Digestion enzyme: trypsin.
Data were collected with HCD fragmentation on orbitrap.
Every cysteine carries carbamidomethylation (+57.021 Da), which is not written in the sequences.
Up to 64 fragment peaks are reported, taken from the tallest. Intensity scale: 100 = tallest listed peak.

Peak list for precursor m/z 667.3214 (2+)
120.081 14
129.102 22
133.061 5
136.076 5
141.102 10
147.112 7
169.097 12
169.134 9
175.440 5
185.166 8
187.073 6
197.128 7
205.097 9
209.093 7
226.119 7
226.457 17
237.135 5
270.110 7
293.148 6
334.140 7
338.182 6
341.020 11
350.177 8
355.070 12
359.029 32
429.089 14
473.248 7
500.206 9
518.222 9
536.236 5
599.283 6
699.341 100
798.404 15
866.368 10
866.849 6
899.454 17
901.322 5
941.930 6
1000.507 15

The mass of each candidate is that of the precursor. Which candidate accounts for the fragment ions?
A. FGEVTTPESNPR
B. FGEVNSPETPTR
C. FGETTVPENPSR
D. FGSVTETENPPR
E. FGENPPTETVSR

FGETTVPENPSR, option C.

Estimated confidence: secure
Explained peaks:
120.081	imm F
169.134	int VP-CO
187.073	int GE
197.128	int VP
205.097	b2
334.140	b3
350.177	y6^2
473.248	y4
518.222	b5-H2O
536.236	b5
699.341	y6
798.404	y7
899.454	y8
1000.507	y9